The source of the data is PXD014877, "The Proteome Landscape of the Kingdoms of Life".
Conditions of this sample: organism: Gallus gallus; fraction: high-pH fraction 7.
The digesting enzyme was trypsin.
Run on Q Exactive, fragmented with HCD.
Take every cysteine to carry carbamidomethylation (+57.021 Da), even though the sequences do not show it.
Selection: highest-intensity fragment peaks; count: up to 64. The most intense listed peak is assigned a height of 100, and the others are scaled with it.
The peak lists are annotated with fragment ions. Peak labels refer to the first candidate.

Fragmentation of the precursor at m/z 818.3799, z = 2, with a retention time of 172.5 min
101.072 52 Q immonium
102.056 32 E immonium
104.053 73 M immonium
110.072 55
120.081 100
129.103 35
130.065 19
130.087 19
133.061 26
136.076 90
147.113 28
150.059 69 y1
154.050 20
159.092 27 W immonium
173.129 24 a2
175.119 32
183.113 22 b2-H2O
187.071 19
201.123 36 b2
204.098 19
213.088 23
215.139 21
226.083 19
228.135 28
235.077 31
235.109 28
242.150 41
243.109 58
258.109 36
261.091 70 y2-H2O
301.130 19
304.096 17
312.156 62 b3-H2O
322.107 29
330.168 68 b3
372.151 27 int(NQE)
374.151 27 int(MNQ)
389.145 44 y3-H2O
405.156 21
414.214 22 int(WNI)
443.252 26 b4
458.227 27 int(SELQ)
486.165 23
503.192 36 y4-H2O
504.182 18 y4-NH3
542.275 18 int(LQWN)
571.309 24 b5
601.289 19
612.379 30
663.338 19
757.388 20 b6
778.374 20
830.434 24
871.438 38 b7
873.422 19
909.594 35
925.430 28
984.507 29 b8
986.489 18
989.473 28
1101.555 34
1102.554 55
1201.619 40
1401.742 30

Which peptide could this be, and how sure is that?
{"ISELQWNIMNQEM": "99%"}

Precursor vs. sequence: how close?
Error in ppm: +1.2 (calculated m/z 818.3789).

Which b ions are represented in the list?
b2, b3, b4, b5, b6, b7 and b8.

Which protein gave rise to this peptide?
Mitotic spindle assembly checkpoint protein MAD1 (MAD1L1, A0A8V0ZC99, Gallus gallus), residues 189 to 201.